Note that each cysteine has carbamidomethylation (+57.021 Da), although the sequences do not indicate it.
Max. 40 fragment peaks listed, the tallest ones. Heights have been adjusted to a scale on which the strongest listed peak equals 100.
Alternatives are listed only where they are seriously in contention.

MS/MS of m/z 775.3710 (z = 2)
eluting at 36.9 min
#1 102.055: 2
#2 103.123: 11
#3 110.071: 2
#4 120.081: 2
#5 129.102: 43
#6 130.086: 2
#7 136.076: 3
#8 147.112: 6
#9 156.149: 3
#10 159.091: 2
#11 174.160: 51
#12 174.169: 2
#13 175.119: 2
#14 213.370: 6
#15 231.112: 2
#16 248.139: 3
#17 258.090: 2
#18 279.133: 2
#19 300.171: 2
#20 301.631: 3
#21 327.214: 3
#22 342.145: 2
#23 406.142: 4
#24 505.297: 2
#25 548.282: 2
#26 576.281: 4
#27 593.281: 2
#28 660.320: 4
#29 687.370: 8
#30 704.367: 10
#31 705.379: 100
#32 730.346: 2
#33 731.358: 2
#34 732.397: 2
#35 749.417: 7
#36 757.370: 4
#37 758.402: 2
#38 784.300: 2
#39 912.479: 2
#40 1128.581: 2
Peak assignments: 120.081 (immonium F); 129.102 (y(1)-H2O); 130.086 (y(1)-NH3); 136.076 (immonium Y); 147.112 (y(1)); 248.139 (a(2)); 406.142 (b(3)-NH3); 505.297 (y(5)); 732.397 (y(7)-NH3); 749.417 (y(7)); 784.300 (b(6)-NH3); 912.479 (y(8))
Likeliest peptide: QFM(ox)TNYPFSTAVK
Posterior probability: 0.90
Theoretical neutral mass: 1548.7283 Da; Precursor mass error: -0.5 ppm; Bond coverage: 4 of 12; Protein: Inactive serine protease 35 (prss35.S, A0A1L8G3L1); Protein positions: 137-149; Taxon: Xenopus laevis; Neutral mass: 1548.727 Da

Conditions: The sample originates from Xenopus laevis. Sample details: material: calvaria bone (frontoparietal); time: stage NF60 (metamorphic tadpole). Cleaved with trypsin. Data were collected with HCD fragmentation on Q Exactive HF-X.